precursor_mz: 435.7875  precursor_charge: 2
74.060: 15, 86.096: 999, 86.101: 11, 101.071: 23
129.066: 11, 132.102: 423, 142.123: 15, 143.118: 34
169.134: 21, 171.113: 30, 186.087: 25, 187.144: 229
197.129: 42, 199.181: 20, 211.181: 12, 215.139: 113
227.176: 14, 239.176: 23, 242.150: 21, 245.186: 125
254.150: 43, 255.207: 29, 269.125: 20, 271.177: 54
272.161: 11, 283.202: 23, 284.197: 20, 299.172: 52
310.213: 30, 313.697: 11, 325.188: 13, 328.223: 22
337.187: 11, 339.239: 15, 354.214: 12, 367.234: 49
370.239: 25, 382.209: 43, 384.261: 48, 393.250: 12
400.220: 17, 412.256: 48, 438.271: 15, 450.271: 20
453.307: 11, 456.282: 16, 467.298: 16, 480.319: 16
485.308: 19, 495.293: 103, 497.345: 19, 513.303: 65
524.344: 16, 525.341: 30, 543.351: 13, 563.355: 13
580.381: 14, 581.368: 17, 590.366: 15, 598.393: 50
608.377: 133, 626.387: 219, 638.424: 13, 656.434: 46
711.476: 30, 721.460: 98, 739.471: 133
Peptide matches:
1) TLLGAGLLL | moderate
2) TIIQGILI | very low
More than one peptide fits the precursor and some of the fragments.
Neutral mass: 869.560 Da
Labelled peaks, taking the likeliest candidate: a1 = 74.060, Imm-L/I = 86.096, internal GA-CO = 101.071, internal GA = 129.066, y1 = 132.102, internal LG-CO = 143.118, internal LG = 171.113, internal GAG = 186.087, a2 = 187.144, b2-H2O = 197.129, b2 = 215.139, y2-H2O = 227.176, internal LGA = 242.150, y2 = 245.186, internal LLG = 284.197, internal LGAG = 299.172, b3-H2O = 310.213, b3 = 328.223, b4-H2O = 367.234, b5-H2O = 438.271, b5 = 456.282, a6 = 485.308, b6-H2O = 495.293, b6 = 513.303, y6 = 543.351, a7 = 598.393, b7-H2O = 608.377, b7 = 626.387, y7 = 656.434, a8 = 711.476, b8-H2O = 721.460, b8 = 739.471

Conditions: The sample is from Homo sapiens. No protease was added before measurement. Acquired on Orbitrap Fusion with HCD.